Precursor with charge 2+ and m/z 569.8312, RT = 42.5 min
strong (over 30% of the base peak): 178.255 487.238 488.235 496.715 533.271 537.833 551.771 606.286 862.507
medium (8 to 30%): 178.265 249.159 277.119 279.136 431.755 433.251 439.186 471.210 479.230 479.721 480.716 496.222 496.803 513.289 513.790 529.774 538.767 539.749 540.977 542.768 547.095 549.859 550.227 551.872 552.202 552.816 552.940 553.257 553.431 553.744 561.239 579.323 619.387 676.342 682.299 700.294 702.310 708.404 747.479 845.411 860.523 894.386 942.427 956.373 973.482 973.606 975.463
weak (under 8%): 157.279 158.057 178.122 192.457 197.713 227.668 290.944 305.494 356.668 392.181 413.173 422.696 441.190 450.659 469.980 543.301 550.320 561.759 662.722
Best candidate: IYDKKLVLM[+15.9949]
P(correct): 90%
PTMs: oxidation on M9 | Elemental formula: C53H91N11O14S | Mass error: +0.9 ppm | Share of listed intensity explained: 21% | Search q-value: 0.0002
What each peak is: 537.833 is precursor-64^2 | 862.507 is y7 | 860.523 is b7 | 249.159 is a2 | 973.606 is b8 | 513.790 is y8^2 M+1 | 513.289 is y8^2 | 747.479 is y6 | 431.755 is y7^2 | 279.136 is y2 | 619.387 is y5 | 392.181 is b3

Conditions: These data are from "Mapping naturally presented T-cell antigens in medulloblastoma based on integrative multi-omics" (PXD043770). Biological source: Homo sapiens. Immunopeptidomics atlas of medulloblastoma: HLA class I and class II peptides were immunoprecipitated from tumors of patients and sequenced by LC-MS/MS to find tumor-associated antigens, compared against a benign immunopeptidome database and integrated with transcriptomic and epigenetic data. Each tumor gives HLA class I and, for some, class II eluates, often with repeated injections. Experimental condition: material: brain tumor tissue; clinical group: medulloblastoma; extract: HLA class I immunoprecipitation (W6/32). Digestion protocol: none (no protease). Instrument and fragmentation method: Orbitrap Fusion Lumos, CID.